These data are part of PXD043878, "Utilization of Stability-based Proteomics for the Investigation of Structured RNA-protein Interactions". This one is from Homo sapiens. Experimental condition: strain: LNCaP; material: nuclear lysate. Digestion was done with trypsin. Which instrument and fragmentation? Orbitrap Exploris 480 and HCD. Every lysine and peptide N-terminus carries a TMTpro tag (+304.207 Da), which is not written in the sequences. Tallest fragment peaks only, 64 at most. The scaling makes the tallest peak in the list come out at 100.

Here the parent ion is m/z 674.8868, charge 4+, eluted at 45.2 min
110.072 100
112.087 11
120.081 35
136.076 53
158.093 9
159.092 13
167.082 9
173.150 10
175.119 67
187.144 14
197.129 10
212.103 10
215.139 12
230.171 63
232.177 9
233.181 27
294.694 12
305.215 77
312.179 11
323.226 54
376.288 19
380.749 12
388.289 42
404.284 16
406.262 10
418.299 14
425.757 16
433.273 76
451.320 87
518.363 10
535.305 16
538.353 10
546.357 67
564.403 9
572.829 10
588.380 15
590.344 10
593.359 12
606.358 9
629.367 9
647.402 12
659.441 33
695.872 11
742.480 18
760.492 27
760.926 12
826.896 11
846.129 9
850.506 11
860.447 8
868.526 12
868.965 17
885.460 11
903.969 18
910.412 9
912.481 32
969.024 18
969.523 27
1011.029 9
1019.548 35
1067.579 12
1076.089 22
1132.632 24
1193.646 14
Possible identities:
#1 QLLTLSSELSQARDENKR - 0.99
Calculated mass: 2695.5114 Da
Error: +2.5 ppm
Explained intensity: 45%
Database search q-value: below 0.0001
Neutral mass: 2695.518 Da
Order not fixed by the main ion series: S7-E8, L9-D14, E15-K17
Fragment ions:
110.072 100 ?
112.087 11 imm. R-NH3
120.081 35 ?
136.076 53 ?
158.093 9 y1-NH3
159.092 13 ?
167.082 9 ?
173.150 10 ?
175.119 67 y1
187.144 14 ?
197.129 10 ?
212.103 10 ?
215.139 12 ?
230.171 63 ?
232.177 9 ?
233.181 27 ?
294.694 12 ?
305.215 77 intact tag
312.179 11 ?
323.226 54 ?
376.288 19 ?
380.749 12 ?
388.289 42 ?
404.284 16 ?
406.262 10 ?
418.299 14 ?
425.757 16 y4++
433.273 76 b1
451.320 87 ?
518.363 10 a2
535.305 16 ?
538.353 10 ?
546.357 67 b2
564.403 9 ?
572.829 10 ?
588.380 15 ?
590.344 10 ?
593.359 12 ?
606.358 9 ?
629.367 9 ?
647.402 12 ?
659.441 33 b3
695.872 11 y9-NH3++
742.480 18 b4-H2O
760.492 27 b4
760.926 12 y10++
826.896 11 ?
846.129 9 ?
850.506 11 y4
860.447 8 y12-NH3++
868.526 12 ?
868.965 17 y12++
885.460 11 ?
903.969 18 y13-NH3++
910.412 9 ?
912.481 32 y13++
969.024 18 y14++
969.523 27 y14++ isotope
1011.029 9 y15-NH3++
1019.548 35 y15++
1067.579 12 y16-NH3++
1076.089 22 y16++
1132.632 24 y17++
1193.646 14 ?